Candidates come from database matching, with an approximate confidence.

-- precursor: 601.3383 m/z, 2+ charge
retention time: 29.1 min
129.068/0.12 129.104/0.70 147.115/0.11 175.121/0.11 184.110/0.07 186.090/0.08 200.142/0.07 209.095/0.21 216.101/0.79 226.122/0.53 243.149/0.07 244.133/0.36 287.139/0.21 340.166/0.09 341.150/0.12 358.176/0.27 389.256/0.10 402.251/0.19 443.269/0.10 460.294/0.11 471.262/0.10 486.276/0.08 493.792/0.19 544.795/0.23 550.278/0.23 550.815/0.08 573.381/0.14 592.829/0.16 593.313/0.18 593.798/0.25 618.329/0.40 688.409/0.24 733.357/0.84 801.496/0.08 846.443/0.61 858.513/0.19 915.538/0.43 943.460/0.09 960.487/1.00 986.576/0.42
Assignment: TNAGGIDLANKK
Est. probability: 0.99
Next best: nothing close
Modified residues: none | Error: +13.1 ppm | Matched intensity: 40% | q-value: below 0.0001 | Organism: Carnobacterium divergens | Residues whose order the peaks leave open: N10-K11
Peaks accounted for: [(129.104, "y1-H2O"), (147.115, "y1"), (186.090, "internal AGG"), (216.101, "b2"), (287.139, "b3"), (389.256, "y3"), (443.269, "y4-NH3"), (460.294, "y4"), (493.792, "y10++"), (550.815, "y11++"), (573.381, "y5"), (592.829, "parent-NH3++"), (688.409, "y6"), (801.496, "y7"), (858.513, "y8"), (915.538, "y9"), (986.576, "y10")]
Likely interfering peptide: DKNIDTDNLR/2 at m/z 602.31, with y1 175.121, b2 244.133, b3 358.176, y3 402.251, b4 471.262, y5 618.329, y6 733.357, y7 846.443, y8 960.487

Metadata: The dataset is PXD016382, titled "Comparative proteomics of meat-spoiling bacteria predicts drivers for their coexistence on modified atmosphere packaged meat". Recorded for this sample: material: bacterial cells; medium: meat simulation medium; time: exponential growth phase. The digest was prepared with trypsin. MS2 spectra: HCD, acquired on Q Exactive HF-X.